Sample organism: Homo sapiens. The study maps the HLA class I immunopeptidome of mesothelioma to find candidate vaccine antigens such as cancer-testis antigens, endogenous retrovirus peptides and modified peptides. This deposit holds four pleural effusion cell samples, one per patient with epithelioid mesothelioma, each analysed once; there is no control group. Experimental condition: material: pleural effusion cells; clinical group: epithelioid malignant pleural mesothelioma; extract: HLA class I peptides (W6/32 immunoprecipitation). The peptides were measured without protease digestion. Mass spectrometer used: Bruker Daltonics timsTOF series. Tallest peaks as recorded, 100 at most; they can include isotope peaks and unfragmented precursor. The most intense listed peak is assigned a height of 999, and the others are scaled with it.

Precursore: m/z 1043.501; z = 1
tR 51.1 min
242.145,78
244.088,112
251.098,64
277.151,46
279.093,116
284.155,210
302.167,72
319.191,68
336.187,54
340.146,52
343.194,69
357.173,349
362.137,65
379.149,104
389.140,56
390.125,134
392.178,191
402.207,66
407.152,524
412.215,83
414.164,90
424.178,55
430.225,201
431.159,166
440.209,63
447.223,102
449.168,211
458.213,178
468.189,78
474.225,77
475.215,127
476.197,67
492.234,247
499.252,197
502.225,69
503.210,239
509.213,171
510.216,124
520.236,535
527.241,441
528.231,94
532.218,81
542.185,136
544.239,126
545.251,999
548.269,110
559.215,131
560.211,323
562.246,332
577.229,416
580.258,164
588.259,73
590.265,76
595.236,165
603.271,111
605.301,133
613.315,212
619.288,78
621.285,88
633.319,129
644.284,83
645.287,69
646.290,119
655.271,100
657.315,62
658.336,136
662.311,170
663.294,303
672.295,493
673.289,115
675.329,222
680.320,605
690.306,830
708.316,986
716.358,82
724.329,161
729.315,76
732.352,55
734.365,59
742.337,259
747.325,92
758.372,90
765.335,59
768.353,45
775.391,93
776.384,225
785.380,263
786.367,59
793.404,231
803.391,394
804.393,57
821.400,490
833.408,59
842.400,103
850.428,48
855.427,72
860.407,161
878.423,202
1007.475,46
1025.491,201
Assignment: STIQDYLGF 0.99
PTMs: none | Chemical formula: C48H70N10O16 | Monoisotopic mass: 1042.4971 Da | Bond coverage: 7 of 8 | From protein: Aryl hydrocarbon receptor (AHR, P35869) | Protein's organism: Homo sapiens
Peak annotations: 302.167: b3 | 336.187: y3 | 343.194: TIQ internal | 357.173: IQD internal | 392.178: DYL internal | 407.152: QDY internal | 412.215: b4-H2O | 430.225: b4 | 499.252: y4 | 520.236: IQDY internal | 527.241: b5-H2O | 528.231: b5-NH3 | 545.251: b5 | 680.320: a6 | 690.306: b6-H2O | 708.316: b6 | 724.329: y6-H2O | 742.337: y6 | 793.404: a7 | 803.391: b7-H2O | 804.393: b7-H2O M+1 | 821.400: b7 | 850.428: a8 | 855.427: y7 | 860.407: b8-H2O | 878.423: b8 | 1025.491: precursor-H2O